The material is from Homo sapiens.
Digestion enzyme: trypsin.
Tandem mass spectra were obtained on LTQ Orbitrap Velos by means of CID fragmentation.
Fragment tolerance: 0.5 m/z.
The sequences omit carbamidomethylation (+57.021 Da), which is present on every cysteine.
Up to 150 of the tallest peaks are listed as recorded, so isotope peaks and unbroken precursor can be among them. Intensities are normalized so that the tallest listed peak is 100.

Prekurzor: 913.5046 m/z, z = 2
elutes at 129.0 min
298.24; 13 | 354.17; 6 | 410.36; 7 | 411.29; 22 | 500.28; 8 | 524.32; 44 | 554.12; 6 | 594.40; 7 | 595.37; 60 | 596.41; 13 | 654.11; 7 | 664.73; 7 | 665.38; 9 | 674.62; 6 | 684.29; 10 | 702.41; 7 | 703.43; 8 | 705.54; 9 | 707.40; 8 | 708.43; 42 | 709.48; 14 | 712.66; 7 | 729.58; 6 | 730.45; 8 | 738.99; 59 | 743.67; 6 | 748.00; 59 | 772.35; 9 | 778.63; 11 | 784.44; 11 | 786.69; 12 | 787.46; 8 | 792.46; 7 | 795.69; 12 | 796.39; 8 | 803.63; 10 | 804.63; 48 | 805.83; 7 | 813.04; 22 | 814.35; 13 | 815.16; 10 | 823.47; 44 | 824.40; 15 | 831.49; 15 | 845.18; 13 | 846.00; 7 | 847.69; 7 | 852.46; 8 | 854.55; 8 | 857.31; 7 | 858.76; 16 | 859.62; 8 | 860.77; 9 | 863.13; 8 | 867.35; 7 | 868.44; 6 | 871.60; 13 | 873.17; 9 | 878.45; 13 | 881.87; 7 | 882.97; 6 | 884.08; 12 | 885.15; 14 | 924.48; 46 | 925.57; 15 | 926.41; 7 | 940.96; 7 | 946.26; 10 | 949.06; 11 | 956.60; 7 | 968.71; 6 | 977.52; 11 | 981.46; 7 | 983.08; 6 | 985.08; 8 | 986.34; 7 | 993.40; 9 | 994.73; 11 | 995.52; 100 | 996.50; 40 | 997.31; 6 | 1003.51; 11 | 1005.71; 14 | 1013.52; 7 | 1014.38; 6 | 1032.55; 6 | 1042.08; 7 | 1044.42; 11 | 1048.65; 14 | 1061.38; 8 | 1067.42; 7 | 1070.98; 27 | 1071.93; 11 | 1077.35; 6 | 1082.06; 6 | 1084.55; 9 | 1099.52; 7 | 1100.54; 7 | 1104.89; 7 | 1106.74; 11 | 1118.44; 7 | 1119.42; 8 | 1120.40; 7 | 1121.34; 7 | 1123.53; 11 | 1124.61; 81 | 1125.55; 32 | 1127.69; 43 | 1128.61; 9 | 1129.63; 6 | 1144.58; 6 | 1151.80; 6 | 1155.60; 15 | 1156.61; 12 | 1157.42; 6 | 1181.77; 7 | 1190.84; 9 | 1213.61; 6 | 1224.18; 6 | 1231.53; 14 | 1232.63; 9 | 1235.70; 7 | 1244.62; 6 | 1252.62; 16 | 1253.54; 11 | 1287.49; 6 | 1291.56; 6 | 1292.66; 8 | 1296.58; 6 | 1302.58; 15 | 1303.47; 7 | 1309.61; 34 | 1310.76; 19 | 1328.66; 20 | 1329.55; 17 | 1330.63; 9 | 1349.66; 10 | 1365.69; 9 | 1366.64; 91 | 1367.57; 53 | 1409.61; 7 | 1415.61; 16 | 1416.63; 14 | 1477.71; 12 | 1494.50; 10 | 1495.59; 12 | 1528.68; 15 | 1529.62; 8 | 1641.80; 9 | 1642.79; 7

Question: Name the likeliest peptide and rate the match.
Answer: AFLQGGQEATDIALLLR(+10)
Conf.: 99%
Lower-ranked matches: none close

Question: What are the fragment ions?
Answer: 995.52 (y9), 1366.64 (y13), 1124.61 (y10), 595.37 (y5), 738.99 (y14-H2O 2+), 748.00 (y14 2+), 1367.57 (y13 13C), 804.63 (y15 2+), 924.48 (y8), 823.47 (y7), 524.32 (y4), 708.43 (y6), 996.50 (y9 13C), 1309.61 (y12), 1125.55 (y10 13C), 411.29 (y3), 1310.76 (y12 13C), 1252.62 (y11), 1415.61 (b14), 925.57 (y8 13C), 824.40 (y7 13C), 1302.58 (b13), 1528.68 (b15), 1231.53 (b12), 709.48 (y6 13C), 1416.63 (b14 13C), 596.41 (y5 13C), 814.35 (b8-NH3), 298.24 (y2), 1477.71 (y14-NH3), 1003.51 (b10), 1253.54 (y11 13C), 977.52 (y9-H2O), 1349.66 (y13-NH3), 684.29 (b7-H2O), 1641.80 (b16), 1232.63 (b12 13C), 500.28 (b5-NH3), 1529.62 (b15 13C), 1292.66 (y12-NH3), 1235.70 (y11-NH3), 1118.44 (b11), 1303.47 (b13 13C), 1642.79 (b16 13C), 986.34 (b10-NH3), 702.41 (b7), 1291.56 (y12-H2O)